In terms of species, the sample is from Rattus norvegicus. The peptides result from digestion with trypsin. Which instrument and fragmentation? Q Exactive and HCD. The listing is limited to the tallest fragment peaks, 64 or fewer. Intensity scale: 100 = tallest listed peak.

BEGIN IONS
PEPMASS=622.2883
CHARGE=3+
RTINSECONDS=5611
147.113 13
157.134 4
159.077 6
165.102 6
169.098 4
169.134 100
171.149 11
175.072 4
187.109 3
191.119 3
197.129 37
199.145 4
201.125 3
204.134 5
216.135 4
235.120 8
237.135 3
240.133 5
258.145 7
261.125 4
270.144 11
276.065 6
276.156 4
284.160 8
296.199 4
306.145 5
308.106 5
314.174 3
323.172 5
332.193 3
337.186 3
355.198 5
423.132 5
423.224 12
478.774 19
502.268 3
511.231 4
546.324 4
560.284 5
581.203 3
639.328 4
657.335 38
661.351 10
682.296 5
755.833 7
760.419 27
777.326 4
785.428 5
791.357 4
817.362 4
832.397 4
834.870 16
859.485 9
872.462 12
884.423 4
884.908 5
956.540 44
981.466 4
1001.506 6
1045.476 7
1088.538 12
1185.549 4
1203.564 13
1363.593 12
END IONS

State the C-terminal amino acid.
Lysine (K).

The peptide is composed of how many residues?
16 residues.

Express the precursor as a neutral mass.
In daltons, 1863.843, from (m/z − 1.00728) × 3.

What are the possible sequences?
PVSAFC(cam)DSESKPHFEK
Match confidence: firm

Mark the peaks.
{"y1": 147.113, "int. SA": 159.077, "int. VS-H2O": 169.098, "a2": 169.134, "int. VS": 187.109, "b2": 197.129, "int. SK": 216.135, "int. PH": 235.120, "y2-H2O": 258.145, "int. C(cam)D": 276.065, "y2": 276.156, "b3": 284.160, "int. SAF": 306.145, "int. FC(cam)": 308.106, "b4-H2O": 337.186, "b4": 355.198, "int. FC(cam)D": 423.132, "y3": 423.224, "b5": 502.268, "int. PHFE": 511.231, "y4": 560.284, "y5-H2O": 639.328, "y5": 657.335, "y11++": 682.296, "y12++": 755.833, "b7": 777.326, "y6": 785.428, "y13++": 791.357, "y14++": 834.870, "y7": 872.462, "y8": 1001.506, "y9": 1088.538, "y10-H2O": 1185.549, "y10": 1203.564, "y11": 1363.593}

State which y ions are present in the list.
y1, y2, y3, y4, y5, y6, y7, y8, y9, y10, y11, y12, y13 and y14.